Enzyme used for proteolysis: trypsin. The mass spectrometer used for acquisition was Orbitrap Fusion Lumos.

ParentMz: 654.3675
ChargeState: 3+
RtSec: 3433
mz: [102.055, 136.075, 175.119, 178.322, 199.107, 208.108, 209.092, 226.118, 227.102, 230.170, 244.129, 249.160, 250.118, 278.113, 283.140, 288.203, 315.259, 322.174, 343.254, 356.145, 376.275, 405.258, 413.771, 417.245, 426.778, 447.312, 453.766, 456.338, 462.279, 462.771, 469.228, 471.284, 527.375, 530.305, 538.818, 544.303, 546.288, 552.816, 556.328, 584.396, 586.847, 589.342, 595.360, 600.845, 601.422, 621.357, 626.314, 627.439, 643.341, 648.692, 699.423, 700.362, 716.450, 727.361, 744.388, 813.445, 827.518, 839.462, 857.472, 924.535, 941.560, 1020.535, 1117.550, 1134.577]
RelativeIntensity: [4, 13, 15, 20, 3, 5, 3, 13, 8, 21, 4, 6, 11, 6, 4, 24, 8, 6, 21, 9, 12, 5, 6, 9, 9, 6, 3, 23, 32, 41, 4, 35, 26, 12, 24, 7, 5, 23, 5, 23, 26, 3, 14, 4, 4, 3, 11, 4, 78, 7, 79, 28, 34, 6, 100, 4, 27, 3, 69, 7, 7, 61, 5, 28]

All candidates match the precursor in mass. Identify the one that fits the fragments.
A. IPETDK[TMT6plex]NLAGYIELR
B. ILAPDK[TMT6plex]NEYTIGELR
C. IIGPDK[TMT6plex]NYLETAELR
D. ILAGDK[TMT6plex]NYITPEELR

Answer: D (ILAGDK[TMT6plex]NYITPEELR). Count the b and y ions that match: 3 for A, 3 for B, 4 for C and 14 for D.

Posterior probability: 99%
Matched peaks: 102.055: E immonium, 136.075: Y immonium, 175.119: y1, 199.107: TP internal, 209.092: PE-H2O internal, 227.102: PE internal, 230.170: cleaved tag, 250.118: NY-CO internal, 278.113: NY internal, 288.203: y2, 322.174: y5²⁺, 356.145: PEE internal, 405.258: b6-H2O²⁺, 417.245: y3, 462.279: b7-H2O²⁺, 462.771: b7-NH3²⁺, 469.228: PEEL internal, 471.284: b7²⁺, 544.303: b8-NH3²⁺, 546.288: y4, 552.816: b8²⁺, 600.845: b9-NH3²⁺, 626.314: y5-NH3, 643.341: y5, 648.692: prec-NH3³⁺, 727.361: y6-NH3, 744.388: y6, 827.518: b6, 839.462: y7-H2O, 857.472: y7, 924.535: b7-NH3, 941.560: b7, 1020.535: y8, 1117.550: y9-NH3, 1134.577: y9